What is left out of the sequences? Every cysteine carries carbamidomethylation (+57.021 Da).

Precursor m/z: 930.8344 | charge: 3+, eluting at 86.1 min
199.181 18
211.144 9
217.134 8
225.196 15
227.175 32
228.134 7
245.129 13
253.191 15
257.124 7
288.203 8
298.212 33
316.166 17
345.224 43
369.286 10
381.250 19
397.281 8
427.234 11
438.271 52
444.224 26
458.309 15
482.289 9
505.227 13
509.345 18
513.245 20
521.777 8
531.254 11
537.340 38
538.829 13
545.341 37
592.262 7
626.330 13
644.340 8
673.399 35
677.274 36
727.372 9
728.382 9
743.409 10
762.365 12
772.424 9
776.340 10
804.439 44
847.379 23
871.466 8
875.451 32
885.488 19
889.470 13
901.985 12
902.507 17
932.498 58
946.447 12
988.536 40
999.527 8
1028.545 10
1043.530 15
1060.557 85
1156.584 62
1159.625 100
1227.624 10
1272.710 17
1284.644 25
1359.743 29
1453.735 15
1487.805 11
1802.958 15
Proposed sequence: LLAVSDEFLPFAQSIVQQMQSLGLR
Posterior probability: 0.99
Elemental formula: C126H204N32O37S; Calculated mass: 2789.4786 Da; Error: +1.0 ppm; Intensity explained: 61%; Cleavages seen: 18 of 24; Residues the ladder does not order: S5-E7, P10-A12, L24-R25
Peak assignments:
288.203 y2
345.224 y3
458.309 y4
545.341 y5
673.399 y6
804.439 y7
932.498 y8
1060.557 y9
1159.625 y10
1272.710 y11
1359.743 y12
1487.805 y13
1802.958 y16
901.985 y16++
227.175 b2
298.212 b3
397.281 b4
728.382 b7
875.451 b8
988.536 b9
1043.530 y9-NH3
521.777 y9-H2O++
199.181 a2
369.286 a4
211.144 LP internal
217.134 PF-CO internal
228.134 VQ internal
245.129 PF internal
257.124 QQ internal
316.166 PFA internal
444.224 PFAQ internal
505.227 DEFL internal
531.254 PFAQS internal
644.340 PFAQSI internal

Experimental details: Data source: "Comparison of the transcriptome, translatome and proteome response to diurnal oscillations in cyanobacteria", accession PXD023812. The analysed material came from Synechocystis sp. PCC 6803 substr. GT-I. Sample details: strain: PCC 6803 substrain GT-I; material: cells; medium: BG-11; setting: turbidostat photobioreactor, artificial day-night light regime, 7% CO2. The digestion used trypsin. Fragmentation by HCD; spectra measured on Q Exactive HF.